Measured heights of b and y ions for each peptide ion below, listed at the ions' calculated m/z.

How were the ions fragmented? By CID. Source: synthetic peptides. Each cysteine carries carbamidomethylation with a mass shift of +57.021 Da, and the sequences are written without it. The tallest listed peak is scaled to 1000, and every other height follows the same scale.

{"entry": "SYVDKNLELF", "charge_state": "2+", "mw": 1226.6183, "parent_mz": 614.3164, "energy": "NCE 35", "msms": [[531.777, 1000, "b9 2+"], [949.463, 656, "b8"], [1062.547, 422, "b9"], [977.530, 347, "y8"], [279.170, 266, "y2"], [878.462, 235, "y7"], [820.420, 168, "b7"], [251.103, 151, "b2"], [475.235, 112, "b8 2+"], [489.269, 76, "y8 2+"], [350.171, 71, "b3"], [408.213, 61, "y3"], [593.293, 42, "b5"], [763.435, 41, "y6"], [465.198, 35, "b4"], [707.336, 28, "b6"], [635.340, 20, "y5"], [521.297, 13, "y4"], [410.714, 4, "b7 2+"], [439.735, 1, "y7 2+"], [354.172, 1, "b6 2+"], [382.221, 1, "y6 2+"], [297.150, 1, "b5 2+"]]}

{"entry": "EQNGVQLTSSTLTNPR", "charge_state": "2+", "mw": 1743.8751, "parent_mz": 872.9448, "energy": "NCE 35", "msms": [[1217.648, 1000, "y11"], [976.506, 857, "y9"], [1089.590, 617, "y10"], [487.262, 530, "y4"], [272.172, 443, "y2"], [788.426, 380, "y7"], [769.384, 343, "b7"], [386.215, 321, "y3"], [701.394, 286, "y6"], [600.346, 285, "y5"], [1473.718, 265, "b14"], [687.373, 215, "y13 2+"], [744.394, 200, "y14 2+"], [1258.627, 139, "b12"], [656.300, 132, "b6"], [1373.738, 128, "y13"], [1359.675, 124, "b13"], [528.241, 123, "b5"], [957.464, 119, "b9"], [1044.496, 107, "b10"], [808.424, 83, "y15 2+"], [658.862, 64, "y12 2+"], [1316.717, 53, "y12"], [372.151, 51, "b3"], [609.328, 51, "y11 2+"], [545.299, 43, "y10 2+"], [429.173, 42, "b4"], [1145.543, 35, "b11"], [1487.781, 30, "y14"], [438.233, 23, "y8 2+"], [258.108, 20, "b2"], [875.458, 3, "y8"]]}

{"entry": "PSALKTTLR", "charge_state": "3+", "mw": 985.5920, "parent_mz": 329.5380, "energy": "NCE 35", "msms": [[445.277, 1000, "y8 2+"], [497.308, 870, "b5"], [389.251, 821, "y3"], [401.761, 517, "y7 2+"], [490.298, 401, "y4"], [369.213, 339, "b4"], [288.203, 305, "y2"], [245.653, 236, "y4 2+"], [185.092, 182, "b2"], [256.129, 149, "b3"], [299.682, 147, "b6 2+"], [175.119, 113, "y1"], [366.242, 86, "y6 2+"], [249.158, 76, "b5 2+"], [309.700, 68, "y5 2+"], [195.129, 52, "y3 2+"], [618.393, 36, "y5"], [406.747, 8, "b8 2+"], [350.205, 7, "b7 2+"], [144.605, 4, "y2 2+"], [731.477, 1, "y6"], [598.356, 1, "b6"]]}

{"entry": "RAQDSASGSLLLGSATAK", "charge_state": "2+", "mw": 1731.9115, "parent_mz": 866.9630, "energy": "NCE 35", "msms": [[1262.695, 1000, "y14"], [1199.638, 910, "b12"], [471.231, 908, "b4"], [1086.554, 849, "b11"], [534.288, 518, "y6"], [973.470, 493, "b10"], [647.372, 364, "y7"], [1414.729, 311, "b15"], [760.456, 289, "y8"], [1256.659, 270, "b13"], [629.300, 240, "b6"], [1586.813, 221, "b17"], [543.781, 207, "b11 2+"], [1343.691, 189, "b14"], [1515.776, 169, "b16"], [600.323, 169, "b12 2+"], [716.332, 157, "b7"], [1104.626, 133, "y12"], [773.354, 129, "b8"], [319.198, 123, "y3"], [477.267, 123, "y5"], [628.833, 114, "b13 2+"], [758.392, 112, "b16 2+"], [793.910, 111, "b17 2+"], [860.386, 107, "b9"], [1017.594, 106, "y11"], [753.394, 83, "y16 2+"], [390.235, 83, "y4"], [558.263, 81, "b5"], [356.204, 75, "b3"], [1175.663, 63, "y13"], [672.349, 62, "b14 2+"], [689.365, 60, "y15 2+"], [487.239, 55, "b10 2+"], [788.912, 53, "y17 2+"], [960.572, 48, "y10"], [1377.722, 45, "y15"], [707.868, 43, "b15 2+"], [631.851, 38, "y14 2+"], [1576.818, 38, "y17"], [873.540, 35, "y9"], [430.696, 29, "b9 2+"], [588.335, 26, "y13 2+"], [437.274, 18, "y9 2+"], [1505.781, 14, "y16"], [509.301, 14, "y11 2+"]]}